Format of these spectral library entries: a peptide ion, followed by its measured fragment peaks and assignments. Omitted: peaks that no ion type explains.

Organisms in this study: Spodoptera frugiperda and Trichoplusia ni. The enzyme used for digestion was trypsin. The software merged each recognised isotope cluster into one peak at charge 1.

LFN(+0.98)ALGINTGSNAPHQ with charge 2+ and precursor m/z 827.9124
120.081,26 = imm(F)
159.077,18 = internal TG
233.165,48 = a(2)
235.119,37 = internal PH
261.160,22 = b(2)
284.133,23 = y(2)
300.155,20 = internal N(+0.98)AL
334.140,18 = internal FN(+0.98)A
357.176,13 = internal N(+0.98)ALG
381.187,90 = y(3)
419.230,18 = a(4)
447.225,10 = b(4)
452.226,15 = y(4)
566.265,10 = y(5)
653.300,12 = y(6)
710.321,39 = y(7)
811.372,44 = y(8)
908.390,22 = y(9)-NH3
925.414,90 = y(9)
1038.498,26 = y(10)
1077.508,9 = y(11)-H2O
1078.495,15 = y(11)-NH3
1095.520,100 = y(11)
1191.576,9 = y(12)-NH3
1208.605,63 = y(12)
1377.655,14 = y(14)-NH3
1394.672,41 = y(14)
Estimated confidence: 95%

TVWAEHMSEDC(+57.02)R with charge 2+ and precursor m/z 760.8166
159.092,44 = imm(W)
173.129,36 = a(2)
175.118,7 = y(1)
201.123,17 = b(2)
335.149,66 = y(2)
387.205,6 = b(3)
458.243,7 = b(4)
567.719,5 = y(9) 2+
652.257,6 = y(10)-NH3 2+
666.254,31 = y(5)
797.291,37 = y(6)
934.350,73 = y(7)
1063.400,34 = y(8)
1134.431,57 = y(9)
1320.516,100 = y(10)
Estimated confidence: 99%

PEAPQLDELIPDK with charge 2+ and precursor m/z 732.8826
129.102,8 = y(1)-H2O
130.086,5 = y(1)-NH3
147.113,24 = y(1)
199.108,32 = a(2)
213.088,9 = internal PD
226.118,10 = internal PQ
227.103,69 = b(2)
262.141,6 = y(2)
298.141,47 = b(3)
339.203,11 = internal PQL
341.182,6 = y(3)-H2O
359.193,100 = y(3)
454.227,10 = internal PQLD
472.277,5 = y(4)
584.322,9 = y(10) 2+
696.359,27 = internal PQLDEL
942.513,7 = y(8)
993.498,8 = b(9)
1167.619,49 = y(10)
1238.658,8 = y(11)
Estimated confidence: 99%